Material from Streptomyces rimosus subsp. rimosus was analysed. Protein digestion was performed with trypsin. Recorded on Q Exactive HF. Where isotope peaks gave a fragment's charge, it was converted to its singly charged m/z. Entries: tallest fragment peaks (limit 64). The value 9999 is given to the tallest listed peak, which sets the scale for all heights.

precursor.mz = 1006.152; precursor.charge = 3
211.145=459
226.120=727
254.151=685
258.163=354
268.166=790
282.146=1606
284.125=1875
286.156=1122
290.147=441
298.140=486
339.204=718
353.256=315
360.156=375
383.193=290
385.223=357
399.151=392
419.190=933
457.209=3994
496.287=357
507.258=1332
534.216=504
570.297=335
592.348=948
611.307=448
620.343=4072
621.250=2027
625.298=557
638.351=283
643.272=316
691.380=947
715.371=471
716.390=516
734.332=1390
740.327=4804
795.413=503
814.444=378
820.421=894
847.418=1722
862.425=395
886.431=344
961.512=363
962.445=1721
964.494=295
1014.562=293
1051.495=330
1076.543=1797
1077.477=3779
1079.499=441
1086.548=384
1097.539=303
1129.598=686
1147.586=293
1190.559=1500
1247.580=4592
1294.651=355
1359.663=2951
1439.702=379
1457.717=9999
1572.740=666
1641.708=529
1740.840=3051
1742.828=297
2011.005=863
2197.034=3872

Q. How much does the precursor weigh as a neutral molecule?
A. The value is 3015.434 Da, the product of (m/z − 1.00728) and 3.

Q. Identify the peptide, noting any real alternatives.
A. (ac)-SAPPSPQLPPFDPADPLGIDDLLSDEDR
Reliability: 0.99

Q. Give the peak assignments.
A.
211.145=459 [internal-LP]
226.120=727 [internal-PQ]
254.151=685 [unassigned]
258.163=354 [unassigned]
268.166=790 [internal-PLG]
282.146=1606 [internal-PPS]
284.125=1875 [internal-DPA]
286.156=1122 [unassigned]
290.147=441 [y2]
298.140=486 [b3]
339.204=718 [internal-PQL]
353.256=315 [unassigned]
360.156=375 [internal-PFD]
383.193=290 [internal-DPLG]
385.223=357 [unassigned]
399.151=392 [internal-DPAD]
419.190=933 [y3]
457.209=3994 [internal-PPFD]
496.287=357 [unassigned]
507.258=1332 [internal-PPSPQ]
534.216=504 [y4]
570.297=335 [unassigned]
592.348=948 [unassigned]
611.307=448 [internal-PLGIDD]
620.343=4072 [internal-PPSPQL]
621.250=2027 [y5]
625.298=557 [internal-PPFDPA]
638.351=283 [unassigned]
643.272=316 [internal-PFDPAD]
691.380=947 [unassigned]
715.371=471 [unassigned]
716.390=516 [unassigned]
734.332=1390 [y6]
740.327=4804 [unassigned]
795.413=503 [unassigned]
814.444=378 [unassigned]
820.421=894 [b8]
847.418=1722 [y7]
862.425=395 [unassigned]
886.431=344 [unassigned]
961.512=363 [unassigned]
962.445=1721 [y8]
964.494=295 [unassigned]
1014.562=293 [unassigned]
1051.495=330 [unassigned]
1076.543=1797 [unassigned]
1077.477=3779 [y9]
1079.499=441 [unassigned]
1086.548=384 [unassigned]
1097.539=303 [unassigned]
1129.598=686 [unassigned]
1147.586=293 [unassigned]
1190.559=1500 [y10]
1247.580=4592 [y11]
1294.651=355 [unassigned]
1359.663=2951 [unassigned]
1439.702=379 [y13-H2O]
1457.717=9999 [y13]
1572.740=666 [y14]
1641.708=529 [unassigned]
1740.840=3051 [y16]
1742.828=297 [unassigned]
2011.005=863 [unassigned]
2197.034=3872 [y20]

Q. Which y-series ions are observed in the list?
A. y2, y3, y4, y5, y6, y7, y8, y9, y10, y11, y13, y14, y16 and y20.

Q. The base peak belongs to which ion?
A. It is y13 at m/z 1457.717: the last 13 residues (PLGIDDLLSDEDR), charge 1+.